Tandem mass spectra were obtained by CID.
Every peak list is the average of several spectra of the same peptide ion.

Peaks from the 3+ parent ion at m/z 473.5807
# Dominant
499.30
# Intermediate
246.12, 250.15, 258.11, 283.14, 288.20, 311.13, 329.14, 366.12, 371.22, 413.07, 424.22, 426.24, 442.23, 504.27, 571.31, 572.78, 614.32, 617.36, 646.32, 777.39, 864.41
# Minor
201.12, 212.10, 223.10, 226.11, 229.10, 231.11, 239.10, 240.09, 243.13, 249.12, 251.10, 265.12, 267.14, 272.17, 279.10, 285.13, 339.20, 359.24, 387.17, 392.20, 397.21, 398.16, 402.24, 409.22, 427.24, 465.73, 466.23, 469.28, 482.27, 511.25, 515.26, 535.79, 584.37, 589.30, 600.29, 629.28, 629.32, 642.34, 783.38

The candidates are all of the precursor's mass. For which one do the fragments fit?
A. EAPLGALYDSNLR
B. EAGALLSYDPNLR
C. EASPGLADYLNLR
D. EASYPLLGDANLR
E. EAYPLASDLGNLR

Option B.

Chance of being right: 99%
Assignments:
- internal LS, 201.12
- internal PN, 212.10
- internal SY-CO, 223.10
- b(3)-H2O, 240.09
- y(4)++, 250.15
- internal SY, 251.10
- b(3), 258.11
- internal YD, 279.10
- y(2), 288.20
- b(4)-H2O, 311.13
- b(4), 329.14
- internal SYD, 366.12
- y(3), 402.24
- b(5)-H2O, 424.22
- b(5), 442.23
- y(4)-NH3, 482.27
- y(4), 499.30
- y(5), 614.32
- b(7), 642.34
- y(6), 777.39
- y(7), 864.41